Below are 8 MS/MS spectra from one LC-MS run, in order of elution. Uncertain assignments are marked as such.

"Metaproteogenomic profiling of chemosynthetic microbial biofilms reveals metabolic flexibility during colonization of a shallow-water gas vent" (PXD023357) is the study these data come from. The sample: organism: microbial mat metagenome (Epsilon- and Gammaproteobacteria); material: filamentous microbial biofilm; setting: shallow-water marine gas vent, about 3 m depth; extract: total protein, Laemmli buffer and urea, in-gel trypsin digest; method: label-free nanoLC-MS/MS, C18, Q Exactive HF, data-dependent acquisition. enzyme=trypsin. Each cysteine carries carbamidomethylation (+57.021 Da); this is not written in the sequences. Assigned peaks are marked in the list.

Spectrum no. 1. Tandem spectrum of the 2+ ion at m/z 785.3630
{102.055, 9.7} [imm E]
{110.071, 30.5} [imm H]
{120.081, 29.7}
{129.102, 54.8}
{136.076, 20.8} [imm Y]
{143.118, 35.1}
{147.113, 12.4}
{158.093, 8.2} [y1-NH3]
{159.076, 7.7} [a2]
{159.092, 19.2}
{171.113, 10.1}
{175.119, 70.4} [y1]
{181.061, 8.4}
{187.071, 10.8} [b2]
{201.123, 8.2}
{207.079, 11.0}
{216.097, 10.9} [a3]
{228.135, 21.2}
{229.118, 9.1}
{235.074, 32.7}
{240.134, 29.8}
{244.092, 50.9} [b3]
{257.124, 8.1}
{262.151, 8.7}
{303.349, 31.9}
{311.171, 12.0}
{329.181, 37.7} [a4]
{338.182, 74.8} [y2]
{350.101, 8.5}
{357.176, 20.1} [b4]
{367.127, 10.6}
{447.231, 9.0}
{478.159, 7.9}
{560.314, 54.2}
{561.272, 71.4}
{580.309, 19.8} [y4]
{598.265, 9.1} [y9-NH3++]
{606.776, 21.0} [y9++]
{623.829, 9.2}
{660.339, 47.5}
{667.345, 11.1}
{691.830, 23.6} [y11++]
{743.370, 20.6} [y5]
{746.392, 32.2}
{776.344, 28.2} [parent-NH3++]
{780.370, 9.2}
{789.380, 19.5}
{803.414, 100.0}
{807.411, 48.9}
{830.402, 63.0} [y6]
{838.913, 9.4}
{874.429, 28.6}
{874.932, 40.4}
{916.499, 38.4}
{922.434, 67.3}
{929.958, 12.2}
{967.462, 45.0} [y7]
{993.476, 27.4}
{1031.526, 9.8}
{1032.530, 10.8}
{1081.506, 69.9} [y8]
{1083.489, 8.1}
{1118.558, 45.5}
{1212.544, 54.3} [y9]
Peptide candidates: {"GEGIMNHSYLEYR with an M+1 precursor": 0.99}
Modifications: none
Formula: C68H101N19O22S
Theoretical neutral mass: 1567.7089 Da
Backbone bonds with an ion: 10 of 12

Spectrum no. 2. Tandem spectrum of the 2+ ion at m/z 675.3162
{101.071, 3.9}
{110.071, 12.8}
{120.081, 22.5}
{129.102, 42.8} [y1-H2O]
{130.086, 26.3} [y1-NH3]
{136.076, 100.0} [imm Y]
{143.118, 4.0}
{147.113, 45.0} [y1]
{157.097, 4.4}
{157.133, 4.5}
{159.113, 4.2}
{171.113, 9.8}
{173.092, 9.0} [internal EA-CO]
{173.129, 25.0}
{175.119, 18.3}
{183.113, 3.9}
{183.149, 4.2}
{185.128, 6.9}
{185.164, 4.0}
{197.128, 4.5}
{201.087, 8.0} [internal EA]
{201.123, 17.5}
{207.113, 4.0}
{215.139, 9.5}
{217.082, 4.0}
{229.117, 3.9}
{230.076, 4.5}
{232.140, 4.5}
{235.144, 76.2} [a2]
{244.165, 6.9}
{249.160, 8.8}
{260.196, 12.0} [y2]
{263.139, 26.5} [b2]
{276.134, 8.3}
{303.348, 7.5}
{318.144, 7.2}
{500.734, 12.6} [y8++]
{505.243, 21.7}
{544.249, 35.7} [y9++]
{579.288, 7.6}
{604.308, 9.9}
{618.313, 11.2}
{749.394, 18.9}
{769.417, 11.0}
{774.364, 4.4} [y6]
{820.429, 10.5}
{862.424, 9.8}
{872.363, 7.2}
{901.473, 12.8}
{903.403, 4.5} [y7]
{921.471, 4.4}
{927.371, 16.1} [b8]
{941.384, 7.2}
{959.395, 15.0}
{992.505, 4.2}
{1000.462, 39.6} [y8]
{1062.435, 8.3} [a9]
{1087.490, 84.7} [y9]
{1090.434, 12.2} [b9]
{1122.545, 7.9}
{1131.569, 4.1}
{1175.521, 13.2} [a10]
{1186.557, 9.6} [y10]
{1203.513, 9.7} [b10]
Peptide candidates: {"YVSPEAEEYLK plus a sodium ion in place of a proton (+21.982 Da), site not determined": 0.90}

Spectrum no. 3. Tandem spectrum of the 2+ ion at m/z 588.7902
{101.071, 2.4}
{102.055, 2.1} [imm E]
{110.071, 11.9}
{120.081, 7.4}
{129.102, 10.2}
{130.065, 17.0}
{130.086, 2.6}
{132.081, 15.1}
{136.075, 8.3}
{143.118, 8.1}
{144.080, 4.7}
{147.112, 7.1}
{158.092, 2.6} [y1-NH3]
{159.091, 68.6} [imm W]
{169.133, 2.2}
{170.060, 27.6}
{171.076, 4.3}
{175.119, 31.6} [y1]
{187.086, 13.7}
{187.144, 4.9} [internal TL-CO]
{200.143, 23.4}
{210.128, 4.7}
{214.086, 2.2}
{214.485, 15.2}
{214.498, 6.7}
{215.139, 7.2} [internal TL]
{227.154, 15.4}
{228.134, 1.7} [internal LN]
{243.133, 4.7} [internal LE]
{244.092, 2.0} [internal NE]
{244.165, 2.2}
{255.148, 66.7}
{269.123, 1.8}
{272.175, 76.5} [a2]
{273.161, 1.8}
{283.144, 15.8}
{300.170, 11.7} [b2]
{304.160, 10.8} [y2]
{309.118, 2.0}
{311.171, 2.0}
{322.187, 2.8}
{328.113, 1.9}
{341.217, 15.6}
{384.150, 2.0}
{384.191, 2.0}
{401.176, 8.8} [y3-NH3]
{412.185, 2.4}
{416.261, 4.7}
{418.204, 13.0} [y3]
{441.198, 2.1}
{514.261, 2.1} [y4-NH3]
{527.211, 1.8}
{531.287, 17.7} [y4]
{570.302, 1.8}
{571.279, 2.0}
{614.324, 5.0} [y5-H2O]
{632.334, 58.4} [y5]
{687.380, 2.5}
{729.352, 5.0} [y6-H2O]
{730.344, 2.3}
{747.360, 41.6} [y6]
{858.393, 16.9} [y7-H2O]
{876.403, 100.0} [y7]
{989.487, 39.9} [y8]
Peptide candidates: {"WLEDTLNER with an M+1 precursor": 0.99}
Modifications: none
Formula: C51H78N14O18
Theoretical neutral mass: 1174.5619 Da
Backbone bonds with an ion: 8 of 8

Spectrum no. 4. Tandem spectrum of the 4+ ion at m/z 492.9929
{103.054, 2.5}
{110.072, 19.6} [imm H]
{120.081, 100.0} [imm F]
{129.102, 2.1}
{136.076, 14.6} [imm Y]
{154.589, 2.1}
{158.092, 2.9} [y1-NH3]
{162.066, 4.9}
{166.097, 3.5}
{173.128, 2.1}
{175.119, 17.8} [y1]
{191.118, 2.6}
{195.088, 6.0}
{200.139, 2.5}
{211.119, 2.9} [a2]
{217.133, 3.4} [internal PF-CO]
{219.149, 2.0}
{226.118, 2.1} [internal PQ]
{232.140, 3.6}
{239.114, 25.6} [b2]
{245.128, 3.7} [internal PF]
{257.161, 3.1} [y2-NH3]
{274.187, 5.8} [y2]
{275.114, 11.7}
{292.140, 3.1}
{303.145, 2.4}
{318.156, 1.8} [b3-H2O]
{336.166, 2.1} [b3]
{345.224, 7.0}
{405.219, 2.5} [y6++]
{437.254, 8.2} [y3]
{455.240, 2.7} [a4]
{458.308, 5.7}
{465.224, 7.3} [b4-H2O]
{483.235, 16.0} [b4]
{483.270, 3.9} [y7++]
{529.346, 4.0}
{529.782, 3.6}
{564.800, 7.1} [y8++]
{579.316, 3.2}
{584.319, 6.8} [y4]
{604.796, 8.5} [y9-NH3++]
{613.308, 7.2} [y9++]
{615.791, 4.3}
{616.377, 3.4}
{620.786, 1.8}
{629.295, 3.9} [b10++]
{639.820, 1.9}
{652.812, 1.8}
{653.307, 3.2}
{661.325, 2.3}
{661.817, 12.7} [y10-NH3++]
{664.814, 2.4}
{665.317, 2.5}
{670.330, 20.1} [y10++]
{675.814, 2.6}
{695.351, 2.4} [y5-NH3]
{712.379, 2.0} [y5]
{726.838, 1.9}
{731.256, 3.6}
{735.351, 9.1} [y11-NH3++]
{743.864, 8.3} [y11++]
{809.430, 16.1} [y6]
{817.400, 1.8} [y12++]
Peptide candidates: {"HTPFFNN[Ammonia-loss]YRPQFYVR": 0.70}

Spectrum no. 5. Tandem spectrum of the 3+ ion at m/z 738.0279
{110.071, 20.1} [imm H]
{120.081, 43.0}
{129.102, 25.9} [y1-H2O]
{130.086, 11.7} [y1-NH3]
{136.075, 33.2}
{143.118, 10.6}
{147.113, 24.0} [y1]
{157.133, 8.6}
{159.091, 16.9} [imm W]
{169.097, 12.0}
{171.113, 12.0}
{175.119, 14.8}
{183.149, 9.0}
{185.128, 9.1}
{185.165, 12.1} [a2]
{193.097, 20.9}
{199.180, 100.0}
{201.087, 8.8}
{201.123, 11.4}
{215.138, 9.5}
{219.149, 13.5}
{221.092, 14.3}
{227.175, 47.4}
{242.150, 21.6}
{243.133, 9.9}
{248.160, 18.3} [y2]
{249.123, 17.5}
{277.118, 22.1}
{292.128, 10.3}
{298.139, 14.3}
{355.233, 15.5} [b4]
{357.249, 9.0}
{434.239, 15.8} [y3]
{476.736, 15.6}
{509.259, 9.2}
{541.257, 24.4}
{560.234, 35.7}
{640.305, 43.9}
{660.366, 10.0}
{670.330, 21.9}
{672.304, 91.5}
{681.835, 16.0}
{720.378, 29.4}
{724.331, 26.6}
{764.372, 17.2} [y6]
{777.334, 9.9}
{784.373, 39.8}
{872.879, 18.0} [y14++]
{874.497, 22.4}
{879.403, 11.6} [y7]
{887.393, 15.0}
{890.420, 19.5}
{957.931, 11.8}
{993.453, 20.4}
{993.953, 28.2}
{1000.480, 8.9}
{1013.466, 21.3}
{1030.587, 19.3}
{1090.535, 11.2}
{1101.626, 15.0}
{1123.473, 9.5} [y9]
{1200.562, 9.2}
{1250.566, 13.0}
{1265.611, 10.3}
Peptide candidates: {"LVAAIIEQNHDES[Formyl]GCIWTK": 0.75}

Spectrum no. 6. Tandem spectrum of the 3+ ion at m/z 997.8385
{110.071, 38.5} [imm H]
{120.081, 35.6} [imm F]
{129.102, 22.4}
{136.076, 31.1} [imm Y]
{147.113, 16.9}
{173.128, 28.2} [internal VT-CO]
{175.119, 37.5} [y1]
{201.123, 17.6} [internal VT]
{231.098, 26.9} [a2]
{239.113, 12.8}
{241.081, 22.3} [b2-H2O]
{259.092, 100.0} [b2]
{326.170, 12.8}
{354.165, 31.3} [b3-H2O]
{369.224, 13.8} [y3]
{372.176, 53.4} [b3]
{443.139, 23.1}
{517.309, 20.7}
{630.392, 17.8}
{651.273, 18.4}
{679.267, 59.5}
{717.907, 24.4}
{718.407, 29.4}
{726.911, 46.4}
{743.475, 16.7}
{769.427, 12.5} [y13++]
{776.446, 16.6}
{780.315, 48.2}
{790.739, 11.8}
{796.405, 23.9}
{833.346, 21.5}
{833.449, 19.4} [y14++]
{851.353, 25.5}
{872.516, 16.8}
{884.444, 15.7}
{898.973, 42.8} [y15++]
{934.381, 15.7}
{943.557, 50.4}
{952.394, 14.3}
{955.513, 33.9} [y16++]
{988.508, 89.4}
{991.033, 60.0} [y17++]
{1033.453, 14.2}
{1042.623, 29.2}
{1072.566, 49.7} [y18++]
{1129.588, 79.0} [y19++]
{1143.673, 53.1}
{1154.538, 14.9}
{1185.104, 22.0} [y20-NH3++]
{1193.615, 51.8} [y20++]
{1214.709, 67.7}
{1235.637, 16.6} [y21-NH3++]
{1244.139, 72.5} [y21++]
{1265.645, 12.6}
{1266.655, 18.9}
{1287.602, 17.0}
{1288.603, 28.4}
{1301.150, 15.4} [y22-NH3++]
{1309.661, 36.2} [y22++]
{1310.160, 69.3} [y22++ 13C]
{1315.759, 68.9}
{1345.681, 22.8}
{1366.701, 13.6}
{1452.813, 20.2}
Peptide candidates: {"EEIMTQNYALMQHFVLVTQGMRPPR with an M+2 precursor": 0.99}
Modifications: none
Formula: C131H209N37O37S3
Theoretical neutral mass: 2988.4772 Da
Backbone bonds with an ion: 13 of 24

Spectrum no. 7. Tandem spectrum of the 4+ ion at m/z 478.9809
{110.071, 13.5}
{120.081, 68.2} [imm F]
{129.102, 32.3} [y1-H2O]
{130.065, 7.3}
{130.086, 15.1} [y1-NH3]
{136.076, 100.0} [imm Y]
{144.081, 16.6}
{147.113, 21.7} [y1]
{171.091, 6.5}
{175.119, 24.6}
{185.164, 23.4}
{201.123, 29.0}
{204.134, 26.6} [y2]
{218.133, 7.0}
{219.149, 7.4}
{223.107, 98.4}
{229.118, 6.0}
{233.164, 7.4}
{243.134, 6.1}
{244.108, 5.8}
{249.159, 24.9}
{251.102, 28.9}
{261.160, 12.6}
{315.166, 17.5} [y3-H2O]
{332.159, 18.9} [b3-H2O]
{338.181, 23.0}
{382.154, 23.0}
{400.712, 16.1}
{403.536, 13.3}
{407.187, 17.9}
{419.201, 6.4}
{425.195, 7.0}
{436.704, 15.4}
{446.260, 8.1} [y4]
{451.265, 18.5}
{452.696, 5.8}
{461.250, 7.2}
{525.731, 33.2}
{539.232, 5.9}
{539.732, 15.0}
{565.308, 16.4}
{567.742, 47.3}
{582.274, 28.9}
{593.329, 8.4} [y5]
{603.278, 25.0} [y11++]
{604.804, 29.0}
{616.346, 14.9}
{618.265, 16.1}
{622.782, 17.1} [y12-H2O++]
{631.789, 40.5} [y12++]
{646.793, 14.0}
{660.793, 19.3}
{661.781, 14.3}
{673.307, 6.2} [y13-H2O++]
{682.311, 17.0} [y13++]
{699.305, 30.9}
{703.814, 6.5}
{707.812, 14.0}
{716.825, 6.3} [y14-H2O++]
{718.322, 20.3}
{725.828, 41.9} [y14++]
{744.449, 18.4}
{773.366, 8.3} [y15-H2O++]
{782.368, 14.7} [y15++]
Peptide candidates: {"VSYISTGGGAFLEFLEGK plus a calcium ion in place of two protons (+37.947 Da), site not determined": 0.90}

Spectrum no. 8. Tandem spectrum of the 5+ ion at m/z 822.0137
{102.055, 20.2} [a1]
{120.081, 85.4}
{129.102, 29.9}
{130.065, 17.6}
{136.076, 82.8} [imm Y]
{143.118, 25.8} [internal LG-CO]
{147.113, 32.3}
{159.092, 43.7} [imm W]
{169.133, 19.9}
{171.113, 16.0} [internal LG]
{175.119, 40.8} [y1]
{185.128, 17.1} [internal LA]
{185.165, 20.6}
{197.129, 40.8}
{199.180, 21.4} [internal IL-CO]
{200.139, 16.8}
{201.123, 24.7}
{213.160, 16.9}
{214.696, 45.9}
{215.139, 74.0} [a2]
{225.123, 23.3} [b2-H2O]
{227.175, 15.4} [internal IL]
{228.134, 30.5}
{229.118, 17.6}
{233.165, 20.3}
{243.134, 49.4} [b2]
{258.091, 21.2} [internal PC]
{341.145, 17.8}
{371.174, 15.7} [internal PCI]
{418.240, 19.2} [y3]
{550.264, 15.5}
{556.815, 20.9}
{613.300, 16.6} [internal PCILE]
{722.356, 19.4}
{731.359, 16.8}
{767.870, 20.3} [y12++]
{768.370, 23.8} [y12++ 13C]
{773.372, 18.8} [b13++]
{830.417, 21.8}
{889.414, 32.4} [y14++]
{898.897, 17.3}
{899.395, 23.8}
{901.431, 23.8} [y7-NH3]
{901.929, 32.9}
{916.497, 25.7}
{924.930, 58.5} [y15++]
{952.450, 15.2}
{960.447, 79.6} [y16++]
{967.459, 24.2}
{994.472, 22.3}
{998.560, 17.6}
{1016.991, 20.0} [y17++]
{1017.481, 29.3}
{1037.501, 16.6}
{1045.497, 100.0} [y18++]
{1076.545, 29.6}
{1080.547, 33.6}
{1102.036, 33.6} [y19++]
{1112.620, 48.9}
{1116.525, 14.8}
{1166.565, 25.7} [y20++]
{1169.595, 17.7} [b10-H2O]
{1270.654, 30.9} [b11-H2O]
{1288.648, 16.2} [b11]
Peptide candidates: {"ELGPTYIHLYTPCILEIGLAANEGLWEMKEQDKDR with an M+3 precursor": 0.90}
Modifications: only the fixed ones
Formula: C183H284N46O57S2
Theoretical neutral mass: 4102.0180 Da
Backbone bonds with an ion: 13 of 34